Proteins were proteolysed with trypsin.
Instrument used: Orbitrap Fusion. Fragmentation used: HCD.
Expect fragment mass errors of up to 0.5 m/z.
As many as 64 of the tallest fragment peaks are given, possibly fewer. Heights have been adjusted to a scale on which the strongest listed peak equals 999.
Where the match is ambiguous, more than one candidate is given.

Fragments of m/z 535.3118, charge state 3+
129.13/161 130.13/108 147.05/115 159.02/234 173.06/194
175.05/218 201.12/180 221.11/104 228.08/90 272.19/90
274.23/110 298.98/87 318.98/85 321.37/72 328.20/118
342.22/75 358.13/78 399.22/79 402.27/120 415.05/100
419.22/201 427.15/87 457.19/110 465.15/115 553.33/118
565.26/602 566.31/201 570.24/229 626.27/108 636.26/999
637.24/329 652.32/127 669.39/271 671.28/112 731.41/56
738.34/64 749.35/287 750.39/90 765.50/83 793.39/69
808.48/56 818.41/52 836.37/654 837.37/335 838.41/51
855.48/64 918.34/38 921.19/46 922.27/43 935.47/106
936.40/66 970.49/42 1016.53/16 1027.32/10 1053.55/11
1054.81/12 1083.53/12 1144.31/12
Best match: VAK(+43.01)DLVVSLAYQVR, 0.45; or (+43.01)-VAKDLVVSLAYQVR, 0.40; or something unlisted, 0.15
The site of the modification is ambiguous.
Precursor neutral mass: 1602.914 Da
What each peak is, taking the likeliest candidate: y_1 at 175.05 | y_2 at 274.23 | y_3 at 402.27 | y_4 at 565.26 | y_5 at 636.26 | y_6 at 749.35 | y_7 at 836.37 | y_8 at 935.47 | b_3 at 342.22 | b_4 at 457.19 | b_5 at 570.24 | b_6 at 669.39 | b_8 at 855.48 | y_6-H2O at 731.41 | y_7-H2O at 818.41 | b_5-NH3 at 553.33 | b_6-NH3 at 652.32 | y_7(2+) or b_8-H2O(2+) at 419.22 | y_4 13C at 566.31 | y_5 13C at 637.24 | y_6 13C at 750.39 | y_7 13C at 837.37 | y_8 13C at 936.40